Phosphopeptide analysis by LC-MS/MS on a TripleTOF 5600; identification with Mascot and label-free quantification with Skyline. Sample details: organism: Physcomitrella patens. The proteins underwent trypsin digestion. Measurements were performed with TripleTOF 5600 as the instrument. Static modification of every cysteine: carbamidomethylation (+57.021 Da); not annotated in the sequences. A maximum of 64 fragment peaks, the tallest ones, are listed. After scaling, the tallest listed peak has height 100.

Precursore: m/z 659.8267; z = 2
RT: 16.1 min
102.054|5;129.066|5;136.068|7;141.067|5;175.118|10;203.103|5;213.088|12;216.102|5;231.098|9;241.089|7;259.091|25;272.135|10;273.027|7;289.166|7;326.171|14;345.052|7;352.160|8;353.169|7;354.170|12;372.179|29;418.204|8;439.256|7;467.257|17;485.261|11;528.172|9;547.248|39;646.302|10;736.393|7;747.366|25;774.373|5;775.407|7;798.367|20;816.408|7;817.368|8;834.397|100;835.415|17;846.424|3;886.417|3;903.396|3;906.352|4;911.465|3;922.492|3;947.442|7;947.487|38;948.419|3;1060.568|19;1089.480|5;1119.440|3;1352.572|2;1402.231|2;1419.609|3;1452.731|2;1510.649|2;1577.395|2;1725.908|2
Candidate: EELLSTVEENR
Est. probability: 0.99
Modifications: none; Chemical formula: C54H91N15O23; Share of listed intensity explained: 62%; Bonds covered: 8 of 10; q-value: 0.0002
Peak assignments:
102.054|5 (a1);129.066|5 (n/a);136.068|7 (n/a);141.067|5 (n/a);175.118|10 (y1);203.103|5 (n/a);213.088|12 (n/a);216.102|5 (n/a);231.098|9 (a2);241.089|7 (n/a);259.091|25 (b2);272.135|10 (y2-17);273.027|7 (n/a);289.166|7 (y2);326.171|14 (n/a);345.052|7 (n/a);352.160|8 (n/a);353.169|7 (n/a);354.170|12 (b3-18);372.179|29 (b3);418.204|8 (y3);439.256|7 (n/a);467.257|17 (b4-18);485.261|11 (b4);528.172|9 (n/a);547.248|39 (y4);646.302|10 (n/a);736.393|7 (n/a);747.366|25 (y6);774.373|5 (n/a);775.407|7 (n/a);798.367|20 (n/a);816.408|7 (n/a);817.368|8 (y7-17);834.397|100 (y7);835.415|17 (n/a);846.424|3 (n/a);886.417|3 (n/a);903.396|3 (n/a);906.352|4 (n/a);911.465|3 (n/a);922.492|3 (n/a);947.442|7 (n/a);947.487|38 (y8);948.419|3 (n/a);1060.568|19 (y9);1089.480|5 (n/a);1119.440|3 (n/a);1352.572|2 (n/a);1402.231|2 (n/a);1419.609|3 (n/a);1452.731|2 (n/a);1510.649|2 (n/a);1577.395|2 (n/a);1725.908|2 (n/a)